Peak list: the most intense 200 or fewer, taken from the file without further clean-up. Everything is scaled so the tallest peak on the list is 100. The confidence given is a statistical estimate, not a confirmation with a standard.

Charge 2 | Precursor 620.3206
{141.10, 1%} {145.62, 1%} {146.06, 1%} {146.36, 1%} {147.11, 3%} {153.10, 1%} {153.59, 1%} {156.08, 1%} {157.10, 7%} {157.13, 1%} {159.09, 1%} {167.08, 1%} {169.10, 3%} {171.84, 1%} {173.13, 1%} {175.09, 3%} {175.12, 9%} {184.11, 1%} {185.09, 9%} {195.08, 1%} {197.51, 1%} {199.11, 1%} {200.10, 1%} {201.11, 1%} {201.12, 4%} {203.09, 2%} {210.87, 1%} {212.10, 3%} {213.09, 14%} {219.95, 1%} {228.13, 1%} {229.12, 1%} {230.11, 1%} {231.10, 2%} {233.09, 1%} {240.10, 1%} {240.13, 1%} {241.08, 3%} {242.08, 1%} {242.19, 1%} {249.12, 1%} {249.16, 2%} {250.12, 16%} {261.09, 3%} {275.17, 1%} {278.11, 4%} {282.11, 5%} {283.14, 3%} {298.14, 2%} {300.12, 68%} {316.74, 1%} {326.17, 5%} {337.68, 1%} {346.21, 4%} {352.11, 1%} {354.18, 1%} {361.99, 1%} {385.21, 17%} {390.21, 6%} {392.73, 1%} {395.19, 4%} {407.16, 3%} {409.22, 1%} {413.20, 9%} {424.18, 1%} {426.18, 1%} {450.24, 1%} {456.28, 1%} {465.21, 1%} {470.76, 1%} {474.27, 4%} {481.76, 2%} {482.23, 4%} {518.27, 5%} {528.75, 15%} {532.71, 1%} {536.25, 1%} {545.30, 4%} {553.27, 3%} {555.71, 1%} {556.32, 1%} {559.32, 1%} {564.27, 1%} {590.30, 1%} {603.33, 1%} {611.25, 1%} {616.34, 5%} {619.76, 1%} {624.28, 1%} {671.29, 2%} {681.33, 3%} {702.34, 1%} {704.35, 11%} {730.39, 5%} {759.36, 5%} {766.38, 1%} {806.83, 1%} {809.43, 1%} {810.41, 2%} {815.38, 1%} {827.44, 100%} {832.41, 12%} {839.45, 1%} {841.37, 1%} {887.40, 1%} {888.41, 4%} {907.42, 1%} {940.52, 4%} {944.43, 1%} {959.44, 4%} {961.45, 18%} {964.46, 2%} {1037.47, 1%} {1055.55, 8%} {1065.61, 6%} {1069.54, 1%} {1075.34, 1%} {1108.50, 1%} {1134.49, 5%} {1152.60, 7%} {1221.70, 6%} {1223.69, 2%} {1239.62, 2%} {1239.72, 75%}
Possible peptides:
1. SPDLPNAAQAQK	0.99
Precursor mass error: +0.9 ppm | Matched intensity: 52% | Bonds covered: 11 of 11 | Protein match: SWI/SNF-related matrix-associated actin-dependent regulator of chromatin subfamily A member 5 (Smarca5, Q91ZW3) | Residues: 802-813 | Order taken from the database: none
Peak annotations:
ion	m/z
y1	147.11
a2	157.10
b2-H2O	167.08
int. PN-CO	184.11
b2	185.09
int. AQ	200.10
int. DL-CO	201.12
int. PN	212.10
int. PD	213.09
int. DL	229.12
y2	275.17
b3-H2O	282.11
int. PNA	283.14
b3	300.12
int. PDL	326.17
y3	346.21
int. PNAA	354.18
a4	385.21
b4-H2O	395.19
b4	413.20
y9(2+)	470.76
y4	474.27
int. PNAAQ	482.23
y5	545.30
int. PNAAQA	553.27
y6	616.34
y7	730.39
b8	766.38
y8-NH3	810.41
y8	827.44
y9	940.52
y10	1055.55
y11	1152.60

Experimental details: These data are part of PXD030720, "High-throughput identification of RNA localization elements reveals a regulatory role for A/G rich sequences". The sample analysed here came from Mus musculus. Experimental condition: material: RNA pull-down eluate from differentiated neuronal cell lysate; extract: desthiobiotinylated RNA affinity purification. enzyme=trypsin. MS instrument: Q Exactive HF. Note that fragments of known charge are reported as if singly charged.